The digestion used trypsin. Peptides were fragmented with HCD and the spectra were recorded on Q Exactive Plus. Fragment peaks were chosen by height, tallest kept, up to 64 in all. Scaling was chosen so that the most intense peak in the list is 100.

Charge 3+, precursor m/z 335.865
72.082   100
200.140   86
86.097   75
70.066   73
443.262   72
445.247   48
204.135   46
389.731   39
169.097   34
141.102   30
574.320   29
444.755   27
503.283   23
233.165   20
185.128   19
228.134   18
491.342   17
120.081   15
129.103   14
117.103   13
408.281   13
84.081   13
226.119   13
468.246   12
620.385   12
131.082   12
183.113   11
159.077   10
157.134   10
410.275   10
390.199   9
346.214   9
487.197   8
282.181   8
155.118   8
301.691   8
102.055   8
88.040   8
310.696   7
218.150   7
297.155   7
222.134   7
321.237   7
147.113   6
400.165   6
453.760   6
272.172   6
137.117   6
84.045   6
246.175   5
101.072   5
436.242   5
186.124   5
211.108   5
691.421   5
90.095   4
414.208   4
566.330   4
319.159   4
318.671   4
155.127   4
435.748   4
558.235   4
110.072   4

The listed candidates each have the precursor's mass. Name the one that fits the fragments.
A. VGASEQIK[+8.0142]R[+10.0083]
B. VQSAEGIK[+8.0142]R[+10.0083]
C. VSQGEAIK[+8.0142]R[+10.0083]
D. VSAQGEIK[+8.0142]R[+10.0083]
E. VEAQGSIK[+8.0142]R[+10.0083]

B, which is VQSAEGIK[+8.0142]R[+10.0083]. b and y ions that find a matching peak: 7 for A, 11 for B, 5 for C, 6 for D and 3 for E.

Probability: 99%
Labelled peaks: imm(V) (72.082) | imm(E-H2O) (84.045) | imm(L/I) (86.097) | imm(Q) (101.072) | imm(E) (102.055) | SA-CO internal (131.082) | SA internal (159.077) | y1 (185.128) | a2 (200.140) | b2-NH3 (211.108) | b2 (228.134) | y4 2+ (246.175) | b3-H2O (297.155) | y5-H2O 2+ (301.691) | y5 2+ (310.696) | y2 (321.237) | y6 2+ (346.214) | y7 2+ (389.731) | y8-H2O 2+ (444.755) | y8-NH3 2+ (445.247) | y8 2+ (453.760) | y4 (491.342) | y5 (620.385) | y6 (691.421)